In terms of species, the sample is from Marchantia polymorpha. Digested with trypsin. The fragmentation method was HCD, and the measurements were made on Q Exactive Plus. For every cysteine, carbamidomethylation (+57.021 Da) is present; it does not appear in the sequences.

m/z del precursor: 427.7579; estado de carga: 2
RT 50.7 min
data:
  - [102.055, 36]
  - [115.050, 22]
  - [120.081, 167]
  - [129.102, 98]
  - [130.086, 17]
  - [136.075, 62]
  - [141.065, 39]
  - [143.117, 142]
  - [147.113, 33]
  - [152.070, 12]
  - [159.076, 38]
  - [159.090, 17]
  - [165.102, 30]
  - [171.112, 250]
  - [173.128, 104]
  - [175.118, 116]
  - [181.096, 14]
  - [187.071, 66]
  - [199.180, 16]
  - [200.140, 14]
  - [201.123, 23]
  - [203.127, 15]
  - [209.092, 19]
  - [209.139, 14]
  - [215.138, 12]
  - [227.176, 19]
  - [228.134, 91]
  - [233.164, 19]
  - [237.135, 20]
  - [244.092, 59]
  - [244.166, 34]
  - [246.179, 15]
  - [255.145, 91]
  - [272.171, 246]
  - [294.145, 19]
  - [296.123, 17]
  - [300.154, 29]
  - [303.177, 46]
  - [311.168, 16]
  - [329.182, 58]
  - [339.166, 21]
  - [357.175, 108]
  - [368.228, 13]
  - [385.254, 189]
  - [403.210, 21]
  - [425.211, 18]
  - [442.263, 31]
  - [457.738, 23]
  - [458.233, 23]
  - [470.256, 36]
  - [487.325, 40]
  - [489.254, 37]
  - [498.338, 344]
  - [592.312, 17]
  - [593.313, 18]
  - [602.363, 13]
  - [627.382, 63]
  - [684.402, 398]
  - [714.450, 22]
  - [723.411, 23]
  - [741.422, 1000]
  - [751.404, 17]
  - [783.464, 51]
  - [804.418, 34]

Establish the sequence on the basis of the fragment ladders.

From precursor m/z 427.7579 and charge 2+, the neutral mass comes to 853.501 Da.

y ions: C-terminus first, starting mass water plus a proton (19.018):
y1 175.118: +156.100 = R
y2 272.171: +97.053 = P
y3 385.254: +113.083 = L/I
y4 498.338: +113.084 = L/I
y5 627.382: +129.044 = E
y6 684.402: +57.020 = G
y7 741.422: +57.020 = G
Whole peptide (MH+) minus the last y ion: 113.09 = L/I

b series, N-terminal end first, starting from the mass of a proton (1.007):
b2 171.112: +170.105 = a gap that could be A + V, or G + L/I
b3 228.134: +57.022 = G
b4 357.175: +129.041 = E
b5 470.256: +113.081 = L/I
Remaining mass between the last b ion and MH+ - H2O: 366.24 = a gap (residues unknown)

The matched peptide reads LGGEIIPR and has a calculated mass of 853.502 Da. The steps do not tell L from I, so the letters chosen there are not shown by the ladders.

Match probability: 98%
What each peak is: 102.055 = Imm-E | 115.050 = GG internal | 143.117 = a2+ | 159.076 = GE-CO internal | 171.112 = b2+ | 175.118 = y1+ | 187.071 = GE internal | 199.180 = II-CO internal | 200.140 = a3+ | 227.176 = II internal | 228.134 = b3+ | 244.092 = GGE internal | 255.145 = y2-NH3+ | 272.171 = y2+ | 300.154 = GEI internal | 329.182 = a4+ | 339.166 = b4-H2O+ | 357.175 = b4+ | 368.228 = y3-NH3+ | 385.254 = y3+ | 442.263 = a5+ | 470.256 = b5+ | 498.338 = y4+ | 627.382 = y5+ | 684.402 = y6+ | 723.411 = y7-H2O+ | 741.422 = y7+